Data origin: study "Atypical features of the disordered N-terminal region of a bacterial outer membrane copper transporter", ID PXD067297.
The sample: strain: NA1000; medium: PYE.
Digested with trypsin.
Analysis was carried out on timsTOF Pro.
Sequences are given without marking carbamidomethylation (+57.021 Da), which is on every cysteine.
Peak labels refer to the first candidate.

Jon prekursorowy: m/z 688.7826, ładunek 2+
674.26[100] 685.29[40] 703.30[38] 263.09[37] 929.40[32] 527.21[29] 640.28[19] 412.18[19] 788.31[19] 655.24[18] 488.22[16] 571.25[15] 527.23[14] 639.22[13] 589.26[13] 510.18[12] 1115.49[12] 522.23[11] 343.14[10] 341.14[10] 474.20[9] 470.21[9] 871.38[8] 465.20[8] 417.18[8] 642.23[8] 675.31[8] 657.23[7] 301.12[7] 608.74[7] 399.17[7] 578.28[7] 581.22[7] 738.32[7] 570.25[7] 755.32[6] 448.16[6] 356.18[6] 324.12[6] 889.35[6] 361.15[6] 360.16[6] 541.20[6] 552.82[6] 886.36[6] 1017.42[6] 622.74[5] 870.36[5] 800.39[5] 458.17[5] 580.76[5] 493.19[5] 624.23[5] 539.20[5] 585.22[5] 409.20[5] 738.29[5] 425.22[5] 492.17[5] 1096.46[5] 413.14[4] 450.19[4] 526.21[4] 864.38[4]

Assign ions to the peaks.
* 263.09 = y2
* 448.16 = y4
* 674.26 = y6
* 788.31 = y7
* 889.35 = y8
* 1017.42 = y10
* 360.16 = b3
* 417.18 = b4
* 488.22 = b5
* 589.26 = b6
* 703.30 = b7
* 929.40 = b9
* 657.23 = y6-NH3
* 399.17 = b4-H2O
* 470.21 = b5-H2O
* 571.25 = b6-H2O
* 685.29 = b7-H2O
* 1096.46 = b11-H2O
* 361.15 = int. MGAT
* 412.18 = int. PENA
* 527.21 = int. PENAD

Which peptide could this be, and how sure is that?
EVMGATNPENADE
ID confidence: firm, 99%
Also possible: none found

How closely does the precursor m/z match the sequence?
The deviation from the calculated m/z of 688.7854 is -4.0 ppm.